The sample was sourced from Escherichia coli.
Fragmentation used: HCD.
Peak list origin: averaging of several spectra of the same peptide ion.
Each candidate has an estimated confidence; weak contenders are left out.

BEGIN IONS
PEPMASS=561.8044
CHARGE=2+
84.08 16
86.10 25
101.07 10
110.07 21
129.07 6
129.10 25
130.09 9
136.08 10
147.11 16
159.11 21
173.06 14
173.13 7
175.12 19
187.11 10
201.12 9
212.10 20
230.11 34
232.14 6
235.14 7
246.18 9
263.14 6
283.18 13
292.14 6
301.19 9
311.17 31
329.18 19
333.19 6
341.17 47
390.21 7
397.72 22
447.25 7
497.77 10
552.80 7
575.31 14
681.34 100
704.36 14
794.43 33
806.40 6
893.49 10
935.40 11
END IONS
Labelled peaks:
86.10 → imm(L/I)
101.07 → a2
110.07 → imm(H)
129.07 → b2
173.13 → internal TV-CO
175.12 → y1
201.12 → internal TV
212.10 → b3-H2O
230.11 → b3
232.14 → y2
292.14 → internal PHG
301.19 → a4
311.17 → b4-H2O
329.18 → b4
341.17 → y6++
390.21 → y3
397.72 → y7++
447.25 → y8++
497.77 → y9++
552.80 → prec-H2O++
681.34 → y6
794.43 → y7
893.49 → y8
Peptide call: GATVLPHGT(+57.02)GR
How sure: 0.99
Mods: carbamidomethylation on T9; Backbone bonds with an ion: 7 of 10; Protein: Large ribosomal subunit protein uL1 (rplA, P0A7L0); Location: 61-71; Organism: Escherichia coli; Residues the ladder does not order: G1-A2, P6-G8